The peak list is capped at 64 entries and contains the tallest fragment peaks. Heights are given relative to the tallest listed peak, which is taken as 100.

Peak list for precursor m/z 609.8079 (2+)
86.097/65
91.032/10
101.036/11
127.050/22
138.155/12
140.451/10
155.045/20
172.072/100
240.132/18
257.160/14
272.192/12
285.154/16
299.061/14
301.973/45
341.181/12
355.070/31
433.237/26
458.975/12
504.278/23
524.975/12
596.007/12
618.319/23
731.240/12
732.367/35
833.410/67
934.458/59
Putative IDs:
- GNLTTNNAGSAAK [0.99]
Mass error: +1.0 ppm
Explained intensity: 65%
Bonds covered: 7 of 12
Precursor neutral mass: 1217.601 Da
Residues whose order the peaks leave open: G1-N2, G9-K13
Matched peaks: 433.237 = y5, 504.278 = y6, 618.319 = y7, 732.367 = y8, 833.410 = y9, 934.458 = y10, 172.072 = b2, 285.154 = b3, 155.045 = b2-NH3, 257.160 = a3, 86.097 = imm(L/I)

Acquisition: Experimental condition: organism: microbial community (aerobic granular sludge); extract: cation exchange resin layer extraction, protein. Cleavage enzyme: trypsin. Data acquired on Q Exactive HF.